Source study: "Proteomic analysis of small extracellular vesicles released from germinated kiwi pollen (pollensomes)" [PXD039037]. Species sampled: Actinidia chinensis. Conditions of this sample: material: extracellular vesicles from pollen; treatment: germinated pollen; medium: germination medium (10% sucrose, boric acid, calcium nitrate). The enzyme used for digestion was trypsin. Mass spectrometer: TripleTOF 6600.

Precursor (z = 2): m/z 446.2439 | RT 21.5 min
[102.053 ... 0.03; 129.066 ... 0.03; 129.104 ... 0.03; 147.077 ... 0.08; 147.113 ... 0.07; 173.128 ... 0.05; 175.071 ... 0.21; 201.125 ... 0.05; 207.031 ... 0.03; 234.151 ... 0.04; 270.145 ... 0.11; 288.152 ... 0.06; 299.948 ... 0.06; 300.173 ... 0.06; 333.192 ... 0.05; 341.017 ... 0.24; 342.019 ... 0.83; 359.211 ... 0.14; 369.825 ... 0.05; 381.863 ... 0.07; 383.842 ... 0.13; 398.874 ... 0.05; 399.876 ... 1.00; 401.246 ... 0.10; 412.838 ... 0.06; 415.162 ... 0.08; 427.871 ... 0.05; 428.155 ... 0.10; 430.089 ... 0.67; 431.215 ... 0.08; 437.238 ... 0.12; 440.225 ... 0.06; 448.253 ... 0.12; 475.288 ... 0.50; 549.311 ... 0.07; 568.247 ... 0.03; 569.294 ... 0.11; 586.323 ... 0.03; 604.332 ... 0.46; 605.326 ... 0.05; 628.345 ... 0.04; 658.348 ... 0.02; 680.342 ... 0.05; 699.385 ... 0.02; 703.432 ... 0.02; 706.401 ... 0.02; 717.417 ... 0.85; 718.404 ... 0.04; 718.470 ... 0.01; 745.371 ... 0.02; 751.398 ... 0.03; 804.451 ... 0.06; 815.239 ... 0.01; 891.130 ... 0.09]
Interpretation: SSLEGALSK, 0.99
Modifications: none
From protein: Proteasome activator subunit like (CEY00_Acc26002, A0A2R6PQA5)
Species: Actinidia chinensis
Measured neutral mass: 890.473 Da
Order not fixed by the main ion series: G5-L7
Annotation: 129.104 is y1-H2O, 147.077 is a2, 147.113 is y1, 175.071 is b2, 201.125 is y4-NH3^2, 270.145 is b3-H2O, 288.152 is b3, 359.211 is y7^2, 401.246 is y4-NH3, 437.238 is p-H2O^2, 475.288 is y5, 586.323 is y6-H2O, 604.332 is y6, 658.348 is b7, 717.417 is y7, 745.371 is b8, 804.451 is y8